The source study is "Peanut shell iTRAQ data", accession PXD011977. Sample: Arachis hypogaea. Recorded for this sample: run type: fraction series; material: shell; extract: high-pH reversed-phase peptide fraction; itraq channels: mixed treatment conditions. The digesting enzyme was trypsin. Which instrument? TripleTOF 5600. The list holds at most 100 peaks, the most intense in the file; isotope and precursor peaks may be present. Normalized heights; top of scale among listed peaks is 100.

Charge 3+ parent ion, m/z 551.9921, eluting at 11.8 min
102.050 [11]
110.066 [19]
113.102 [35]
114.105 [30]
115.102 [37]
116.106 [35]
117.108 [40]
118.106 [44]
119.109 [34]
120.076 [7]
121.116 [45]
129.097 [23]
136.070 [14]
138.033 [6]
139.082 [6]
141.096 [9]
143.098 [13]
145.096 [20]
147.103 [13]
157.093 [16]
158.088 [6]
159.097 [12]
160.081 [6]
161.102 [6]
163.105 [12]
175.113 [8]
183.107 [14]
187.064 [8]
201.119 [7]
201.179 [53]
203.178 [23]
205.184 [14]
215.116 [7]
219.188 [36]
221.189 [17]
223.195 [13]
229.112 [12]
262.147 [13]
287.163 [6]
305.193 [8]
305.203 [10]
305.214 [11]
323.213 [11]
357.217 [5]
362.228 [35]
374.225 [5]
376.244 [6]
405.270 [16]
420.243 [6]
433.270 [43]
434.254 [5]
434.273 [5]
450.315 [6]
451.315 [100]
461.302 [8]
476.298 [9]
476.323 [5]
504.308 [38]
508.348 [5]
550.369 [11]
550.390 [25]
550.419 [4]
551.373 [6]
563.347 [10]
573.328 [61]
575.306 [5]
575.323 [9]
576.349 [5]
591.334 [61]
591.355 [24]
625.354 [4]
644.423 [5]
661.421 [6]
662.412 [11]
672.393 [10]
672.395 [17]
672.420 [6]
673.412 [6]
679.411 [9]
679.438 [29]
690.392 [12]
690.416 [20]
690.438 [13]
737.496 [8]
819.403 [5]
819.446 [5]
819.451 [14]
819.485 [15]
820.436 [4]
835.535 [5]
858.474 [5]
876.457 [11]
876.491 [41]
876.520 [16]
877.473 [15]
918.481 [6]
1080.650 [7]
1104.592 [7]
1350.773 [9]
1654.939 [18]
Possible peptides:
1) [iTRAQ8plex]-GAASVEGVEVK[iTRAQ8plex] (confidence 99%)
Mods: an iTRAQ 8-plex tag on the N-terminus and an iTRAQ 8-plex tag on K11 | Formula: C58[13C]14H124N18[15N]2O23 | Calculated monoisotopic mass: 1652.9559 Da | Mass error: -0.8 ppm | Share of listed intensity explained: 51% | Bond coverage: 10 of 10 | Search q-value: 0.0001 | Protein match: NAD(P)H dehydrogenase (quinone) (Ahy_B08g093021, A0A444Y536) | Residues: 15-25 | Protein's organism: Arachis hypogaea | Order not fixed by the main ion series: none
Peak identities: 113.102 is reporter ion, 114.105 is reporter ion, 115.102 is reporter ion, 116.106 is reporter ion, 117.108 is reporter ion, 118.106 is reporter ion, 119.109 is reporter ion, 121.116 is reporter ion, 305.214 is cleaved tag, 362.228 is b1, 405.270 is a2, 433.270 is b2, 434.273 is b2 M+1, 451.315 is y1, 476.323 is a3, 504.308 is b3, 550.390 is y2, 563.347 is a4, 573.328 is b4-18, 591.334 is b4, 661.421 is y3-18, 662.412 is y3-17, 672.395 is b5-18, 679.438 is y3, 690.416 is b5, 819.451 is b6, 835.535 is y5, 858.474 is b7-18, 876.457 is b7, 1104.592 is b9